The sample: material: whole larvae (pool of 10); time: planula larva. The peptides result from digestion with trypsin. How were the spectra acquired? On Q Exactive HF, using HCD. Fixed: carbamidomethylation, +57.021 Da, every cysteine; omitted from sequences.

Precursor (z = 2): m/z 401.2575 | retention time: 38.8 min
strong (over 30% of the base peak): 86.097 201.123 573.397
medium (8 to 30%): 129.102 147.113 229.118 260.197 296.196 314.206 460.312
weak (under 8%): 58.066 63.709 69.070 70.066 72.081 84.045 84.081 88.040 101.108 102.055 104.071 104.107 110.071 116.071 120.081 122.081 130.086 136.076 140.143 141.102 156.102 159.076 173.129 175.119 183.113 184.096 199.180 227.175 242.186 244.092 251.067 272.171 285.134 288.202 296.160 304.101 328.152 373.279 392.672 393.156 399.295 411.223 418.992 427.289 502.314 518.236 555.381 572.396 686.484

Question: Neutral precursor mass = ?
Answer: From (m/z − 1.00728) × 2 we get 800.500 Da.

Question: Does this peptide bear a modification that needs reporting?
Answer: None to report.

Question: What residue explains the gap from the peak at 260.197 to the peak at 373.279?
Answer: The spacing comes out at 113.082. That corresponds to leucine or isoleucine (L/I), residue mass 113.084.

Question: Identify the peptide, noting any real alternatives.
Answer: DLISILK
How sure: 95%
Not ruled out: -

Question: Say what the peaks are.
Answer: {"imm K-17": 84.081, "imm L/I": 86.097, "a1": 88.040, "imm K": 101.108, "y1-18": 129.102, "y1-17": 130.086, "y1": 147.113, "int(LI-28)": 199.180, "a2": 201.123, "int(LI)": 227.175, "b2": 229.118, "y2-18": 242.186, "y2": 260.197, "a3": 314.206, "y3": 373.279, "b4-18": 411.223, "int(LISI)": 427.289, "y4": 460.312, "y5-18": 555.381, "y5": 573.397, "y6": 686.484}

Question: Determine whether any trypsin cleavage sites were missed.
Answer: None were missed.

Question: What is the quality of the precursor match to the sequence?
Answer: Compared with the calculated m/z (401.2577), the error amounts to -0.4 ppm.

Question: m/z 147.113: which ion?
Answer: Identity of m/z 147.113: y1 - the last residue (K), charge 1+.

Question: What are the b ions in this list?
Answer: b2.